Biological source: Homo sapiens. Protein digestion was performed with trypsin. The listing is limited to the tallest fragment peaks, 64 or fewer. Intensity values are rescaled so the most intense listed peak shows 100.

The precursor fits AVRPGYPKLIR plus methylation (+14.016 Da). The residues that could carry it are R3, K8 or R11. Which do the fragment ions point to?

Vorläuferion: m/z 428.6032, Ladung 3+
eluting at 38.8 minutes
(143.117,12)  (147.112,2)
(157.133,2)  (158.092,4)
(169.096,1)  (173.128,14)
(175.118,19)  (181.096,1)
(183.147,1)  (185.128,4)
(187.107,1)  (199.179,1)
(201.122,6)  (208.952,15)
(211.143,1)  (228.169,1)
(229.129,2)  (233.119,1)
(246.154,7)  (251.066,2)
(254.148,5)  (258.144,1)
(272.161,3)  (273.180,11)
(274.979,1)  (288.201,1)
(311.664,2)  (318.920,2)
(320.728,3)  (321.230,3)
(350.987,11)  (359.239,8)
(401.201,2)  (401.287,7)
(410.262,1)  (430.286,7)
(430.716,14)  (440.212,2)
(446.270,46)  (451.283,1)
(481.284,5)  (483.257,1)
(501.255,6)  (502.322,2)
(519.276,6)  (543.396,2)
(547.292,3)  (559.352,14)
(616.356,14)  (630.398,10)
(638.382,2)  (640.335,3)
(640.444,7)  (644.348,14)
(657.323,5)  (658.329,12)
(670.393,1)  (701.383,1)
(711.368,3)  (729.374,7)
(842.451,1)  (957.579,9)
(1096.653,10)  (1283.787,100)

K8 carries the modification: AVRPGYPK(+14.02)LIR. ion(s): y1 at 175.118, y2 at 288.201 and y3 at 401.287 | fits: K8 | does not fit: R11. Checked against y5 at 640.444, b6 at 644.348 and y8 at 957.579: K8 fits, no fit for R3.

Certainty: fairly confident
Ion assignments: 143.117 = a2; 158.092 = y1-NH3; 175.118 = y1; 288.201 = y2; 320.728 = y5(2+); 401.287 = y3; 481.284 = b5; 543.396 = y4; 616.356 = a6; 640.444 = y5; 644.348 = b6; 670.393 = internal-PGYPK(+14.02)L; 957.579 = y8; 1096.653 = y9-NH3; 1283.787 = prec